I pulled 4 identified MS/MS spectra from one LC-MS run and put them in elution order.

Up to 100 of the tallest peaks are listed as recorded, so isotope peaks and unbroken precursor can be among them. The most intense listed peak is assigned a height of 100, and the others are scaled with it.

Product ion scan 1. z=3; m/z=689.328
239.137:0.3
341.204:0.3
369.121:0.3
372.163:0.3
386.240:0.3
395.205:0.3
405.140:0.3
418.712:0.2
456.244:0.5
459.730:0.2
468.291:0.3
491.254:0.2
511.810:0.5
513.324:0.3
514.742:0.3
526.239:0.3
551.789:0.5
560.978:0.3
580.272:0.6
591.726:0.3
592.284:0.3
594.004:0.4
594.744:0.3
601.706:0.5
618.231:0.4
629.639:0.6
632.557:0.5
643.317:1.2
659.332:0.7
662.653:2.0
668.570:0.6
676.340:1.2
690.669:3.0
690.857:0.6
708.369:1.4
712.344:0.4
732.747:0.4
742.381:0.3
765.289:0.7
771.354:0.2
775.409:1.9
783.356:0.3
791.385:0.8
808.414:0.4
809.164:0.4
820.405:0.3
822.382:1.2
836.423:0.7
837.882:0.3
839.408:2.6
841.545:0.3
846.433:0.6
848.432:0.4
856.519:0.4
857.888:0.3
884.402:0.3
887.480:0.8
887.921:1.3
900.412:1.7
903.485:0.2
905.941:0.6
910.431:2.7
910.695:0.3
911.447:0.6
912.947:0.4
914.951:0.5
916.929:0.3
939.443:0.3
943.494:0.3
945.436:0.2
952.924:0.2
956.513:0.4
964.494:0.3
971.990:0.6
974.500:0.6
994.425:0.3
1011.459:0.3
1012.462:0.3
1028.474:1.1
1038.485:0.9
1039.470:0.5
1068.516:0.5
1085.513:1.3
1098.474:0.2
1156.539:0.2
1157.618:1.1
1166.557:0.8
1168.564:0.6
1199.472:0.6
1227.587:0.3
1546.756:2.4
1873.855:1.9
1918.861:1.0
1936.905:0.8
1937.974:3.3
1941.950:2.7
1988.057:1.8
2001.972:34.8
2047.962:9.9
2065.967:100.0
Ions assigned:
ion	m/z
y5	676.34
y6	839.41
y7	910.43
y8	1038.49
y9	1166.56
b5	643.32
b7	900.41
b8	1028.47
b8^2	514.74
b9	1156.54
b10	1227.59
b12	1546.76
y4-CH4SO	456.24
y6-NH3	822.38
y8-CH4SO	974.50
b7-CH4SO	836.42
b8-NH3	1011.46
precursor	2065.97
b8-NH3 iso1	1012.46
Leading candidate: RPLEM[Oxidation]EQQQAYRPEM[Oxidation]K - probable, 90%
Monoisotopic mass: 2064.9721 Da
Protein: Heterogeneous nuclear ribonucleoprotein U-like protein 1 (HNRNPUL1, Q9BUJ2)
Protein positions: 127-142
Taxon: Homo sapiens
Order not fixed by the main ion series: R1-M5, E6-Q7, P13-K16

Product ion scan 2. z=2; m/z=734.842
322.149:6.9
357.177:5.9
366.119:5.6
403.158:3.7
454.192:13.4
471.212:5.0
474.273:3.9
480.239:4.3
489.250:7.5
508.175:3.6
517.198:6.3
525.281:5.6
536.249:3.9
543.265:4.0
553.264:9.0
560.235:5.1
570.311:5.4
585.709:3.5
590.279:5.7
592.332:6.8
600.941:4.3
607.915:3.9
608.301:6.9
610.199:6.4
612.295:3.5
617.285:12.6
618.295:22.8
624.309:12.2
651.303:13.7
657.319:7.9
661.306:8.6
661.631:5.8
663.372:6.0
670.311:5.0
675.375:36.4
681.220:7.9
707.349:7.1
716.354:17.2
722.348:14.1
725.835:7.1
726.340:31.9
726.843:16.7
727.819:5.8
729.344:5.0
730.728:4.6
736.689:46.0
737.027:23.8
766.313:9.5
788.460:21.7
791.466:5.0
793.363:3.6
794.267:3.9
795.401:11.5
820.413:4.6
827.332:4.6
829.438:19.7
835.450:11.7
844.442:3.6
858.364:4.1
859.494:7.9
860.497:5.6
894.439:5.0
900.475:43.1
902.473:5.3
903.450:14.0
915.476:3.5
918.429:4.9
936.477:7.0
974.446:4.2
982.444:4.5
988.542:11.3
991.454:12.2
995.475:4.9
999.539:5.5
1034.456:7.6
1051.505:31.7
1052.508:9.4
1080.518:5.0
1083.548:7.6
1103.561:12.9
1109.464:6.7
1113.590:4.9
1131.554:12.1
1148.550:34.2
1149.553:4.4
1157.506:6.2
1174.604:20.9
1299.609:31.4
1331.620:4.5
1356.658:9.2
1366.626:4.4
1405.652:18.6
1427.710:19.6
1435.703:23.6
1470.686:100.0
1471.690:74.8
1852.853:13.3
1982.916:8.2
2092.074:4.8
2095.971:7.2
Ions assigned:
ion	m/z
y7	675.38
y8	788.46
y9	859.49
y10	988.54
y11	1103.56
y12	1174.60
b3	366.12
b6	681.22
precursor-H2O^2	725.84
y9 iso1	860.50
Leading candidate: M[Oxidation]M[Oxidation]ADEALGSGLVSR - confident, 99%
Monoisotopic mass: 1467.6698 Da
Protein: Delta(3,5)-Delta(2,4)-dienoyl-CoA isomerase, mitochondrial (ECH1, Q13011)
Protein positions: 232-245
Taxon: Homo sapiens
Order not fixed by the main ion series: G8-R14
Likely also present: VGAENVAIVEPSER, 2+, precursor 735.38. Ions: b4 357.18, y5 617.29, y6 716.35, y7 829.44, y8 900.48, y9 999.54, y10 1113.59

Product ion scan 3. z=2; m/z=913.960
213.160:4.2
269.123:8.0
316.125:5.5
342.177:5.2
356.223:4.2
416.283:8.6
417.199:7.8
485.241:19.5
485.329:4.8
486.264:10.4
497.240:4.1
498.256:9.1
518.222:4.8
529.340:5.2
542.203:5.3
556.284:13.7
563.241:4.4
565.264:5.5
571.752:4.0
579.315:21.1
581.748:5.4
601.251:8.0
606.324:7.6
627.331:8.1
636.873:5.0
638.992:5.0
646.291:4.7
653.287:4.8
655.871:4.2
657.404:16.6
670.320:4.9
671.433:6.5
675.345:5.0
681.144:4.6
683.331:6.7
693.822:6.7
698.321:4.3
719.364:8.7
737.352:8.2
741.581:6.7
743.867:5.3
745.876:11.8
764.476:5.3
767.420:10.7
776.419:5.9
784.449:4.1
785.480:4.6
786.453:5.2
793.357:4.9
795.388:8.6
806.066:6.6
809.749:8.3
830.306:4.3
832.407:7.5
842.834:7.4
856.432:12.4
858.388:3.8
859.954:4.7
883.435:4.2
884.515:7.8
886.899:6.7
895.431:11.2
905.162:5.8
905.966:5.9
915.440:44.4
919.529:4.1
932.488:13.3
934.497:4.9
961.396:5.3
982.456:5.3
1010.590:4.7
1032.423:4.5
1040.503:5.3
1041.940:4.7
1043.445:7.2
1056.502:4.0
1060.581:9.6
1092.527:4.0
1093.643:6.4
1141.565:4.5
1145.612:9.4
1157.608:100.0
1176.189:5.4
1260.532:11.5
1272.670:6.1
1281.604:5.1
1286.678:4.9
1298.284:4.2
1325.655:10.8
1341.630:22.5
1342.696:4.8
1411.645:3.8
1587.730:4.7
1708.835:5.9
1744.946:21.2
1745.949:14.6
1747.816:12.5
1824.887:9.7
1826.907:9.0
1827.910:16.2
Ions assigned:
ion	m/z
y4	529.34
y5	657.40
y7	932.49
y9	1157.61
y9^2	579.32
y11	1342.70
b4	485.24
b5	556.28
b6	670.32
b8	895.43
b12	1411.65
y11-NH3	1325.66
b6-CH4SO	606.32
b6-NH3	653.29
precursor	1826.91
precursor iso1	1827.91
Leading candidate: [Gln->pyro-Glu]-QLIM[Oxidation]ANPQM[Oxidation]QQLIQR - confident, 99%
Monoisotopic mass: 1825.9179 Da
Order not fixed by the main ion series: Q1-M4, P7-Q8, M9-Q10, I13-R15

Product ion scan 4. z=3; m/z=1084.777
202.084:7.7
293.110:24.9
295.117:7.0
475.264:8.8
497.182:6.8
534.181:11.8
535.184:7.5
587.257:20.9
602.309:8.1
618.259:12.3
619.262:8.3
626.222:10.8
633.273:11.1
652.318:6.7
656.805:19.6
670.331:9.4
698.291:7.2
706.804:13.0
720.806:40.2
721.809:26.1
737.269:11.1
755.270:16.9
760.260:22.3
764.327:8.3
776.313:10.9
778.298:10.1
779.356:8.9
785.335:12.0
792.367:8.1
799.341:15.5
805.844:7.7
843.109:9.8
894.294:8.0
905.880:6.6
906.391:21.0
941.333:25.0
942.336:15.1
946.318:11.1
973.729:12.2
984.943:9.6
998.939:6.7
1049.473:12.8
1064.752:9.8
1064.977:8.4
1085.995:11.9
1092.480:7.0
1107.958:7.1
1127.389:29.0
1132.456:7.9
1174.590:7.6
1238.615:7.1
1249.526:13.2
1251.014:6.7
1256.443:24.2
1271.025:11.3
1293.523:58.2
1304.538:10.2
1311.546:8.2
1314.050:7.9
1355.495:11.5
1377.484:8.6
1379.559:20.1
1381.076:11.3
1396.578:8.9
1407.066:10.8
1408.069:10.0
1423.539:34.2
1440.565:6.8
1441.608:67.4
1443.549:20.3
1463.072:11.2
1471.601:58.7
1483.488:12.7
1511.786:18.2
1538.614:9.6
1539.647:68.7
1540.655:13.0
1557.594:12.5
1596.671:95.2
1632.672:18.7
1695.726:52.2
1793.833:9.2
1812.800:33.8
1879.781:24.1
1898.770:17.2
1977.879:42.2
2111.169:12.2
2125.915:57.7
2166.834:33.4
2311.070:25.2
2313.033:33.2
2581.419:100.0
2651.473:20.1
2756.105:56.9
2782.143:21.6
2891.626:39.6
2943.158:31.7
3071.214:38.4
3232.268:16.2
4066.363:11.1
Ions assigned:
ion	m/z
y4	497.18
y5	626.22
y6	755.27
y8	941.33
y10	1127.39
y11	1256.44
y12	1355.50
y14	1557.59
b5	534.18
b7	776.31
b11	1311.55
b12	1440.57
b12^2	720.81
b13	1539.65
b14	1596.67
b15	1695.73
b16^2	905.88
b18^2	998.94
b19	2125.92
b23^2	1249.53
b24^2	1314.05
b25	2756.11
b26^2	1407.07
b27^2	1471.60
b28	3071.21
y2-H2O	293.11
y6-H2O	737.27
b11-H2O	1293.52
b12-NH3	1423.54
b17-H2O	1879.78
b27-NH3^2	1463.07
b5 iso1	535.18
y8 iso1	942.34
b13 iso1	1540.66
Leading candidate: EDM[Oxidation]AALEKDYEEVGVDSVEGEGEEEGEEY - confident, 99%
Monoisotopic mass: 3251.2984 Da
Order not fixed by the main ion series: E1-A5, L6-E7, K8-E11, G20-E21, G22-E23

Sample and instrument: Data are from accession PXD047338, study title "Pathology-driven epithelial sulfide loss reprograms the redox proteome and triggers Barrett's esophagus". Sample origin: Homo sapiens. The sample: material: esophageal biopsy. The peptides result from digestion with trypsin. Instrument | timsTOF Pro 2.